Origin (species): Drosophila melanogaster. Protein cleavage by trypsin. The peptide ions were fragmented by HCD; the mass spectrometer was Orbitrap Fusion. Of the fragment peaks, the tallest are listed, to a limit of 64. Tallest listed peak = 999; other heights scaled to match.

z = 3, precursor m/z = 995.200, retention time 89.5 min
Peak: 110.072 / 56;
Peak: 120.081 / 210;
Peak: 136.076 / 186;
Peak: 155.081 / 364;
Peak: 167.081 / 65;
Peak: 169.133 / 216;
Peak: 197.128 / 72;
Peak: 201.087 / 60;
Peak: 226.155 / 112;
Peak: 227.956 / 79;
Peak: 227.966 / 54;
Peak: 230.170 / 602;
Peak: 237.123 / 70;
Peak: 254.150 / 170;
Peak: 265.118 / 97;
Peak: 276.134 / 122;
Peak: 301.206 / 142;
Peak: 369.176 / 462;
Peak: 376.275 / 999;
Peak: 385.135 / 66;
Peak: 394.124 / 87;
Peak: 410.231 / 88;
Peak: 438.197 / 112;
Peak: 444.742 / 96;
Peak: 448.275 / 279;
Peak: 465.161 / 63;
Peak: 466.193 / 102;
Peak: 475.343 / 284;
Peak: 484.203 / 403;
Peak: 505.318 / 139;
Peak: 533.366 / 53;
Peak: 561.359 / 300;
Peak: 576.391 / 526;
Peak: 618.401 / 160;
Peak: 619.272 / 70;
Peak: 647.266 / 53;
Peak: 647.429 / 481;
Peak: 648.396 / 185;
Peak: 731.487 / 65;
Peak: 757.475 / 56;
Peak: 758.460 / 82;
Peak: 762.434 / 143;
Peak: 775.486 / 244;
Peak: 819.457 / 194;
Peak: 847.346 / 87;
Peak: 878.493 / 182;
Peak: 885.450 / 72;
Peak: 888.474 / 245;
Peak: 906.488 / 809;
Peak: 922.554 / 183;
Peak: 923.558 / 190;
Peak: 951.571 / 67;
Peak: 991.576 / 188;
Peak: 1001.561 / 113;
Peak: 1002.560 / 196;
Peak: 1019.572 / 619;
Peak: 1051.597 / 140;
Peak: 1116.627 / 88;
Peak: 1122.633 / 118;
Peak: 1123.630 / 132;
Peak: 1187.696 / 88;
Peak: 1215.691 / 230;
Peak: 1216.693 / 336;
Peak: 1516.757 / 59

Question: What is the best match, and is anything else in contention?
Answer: (+229.16)-AFLSNGSLPVPGVDDYAEFQATVK(+229.16)
ID confidence: near certain, 99%

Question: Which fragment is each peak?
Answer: F immonium (120.081); Y immonium (136.076); internal-PG (155.081); internal-PV-28 (169.133); internal-PV (197.128); internal-AE (201.087); cleaved tag (230.170); internal-VPG (254.150); internal-FQ (276.134); b1 (301.206); internal-PGVD (369.176); y1 (376.275); internal-DDY (394.124); b2 (448.275); internal-DDYA (465.161); y2 (475.343); internal-PGVDD (484.203); a3 (533.366); b3 (561.359); y3 (576.391); internal-PGVDDY (647.266); y4 (647.429); b4 (648.396); y5-18 (757.475); y5-17 (758.460); b5 (762.434); y5 (775.486); b6 (819.457); a7 (878.493); b7-18 (888.474); b7 (906.488); y6 (922.554); y6 isotope (923.558); a8 (991.576); b8-18 (1001.561); b8 (1019.572); y7 (1051.597); b9 (1116.627); y8 (1122.633); y8 isotope (1123.630); a10 (1187.696); b10 (1215.691); b10 isotope (1216.693)

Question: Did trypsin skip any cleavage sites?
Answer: Zero.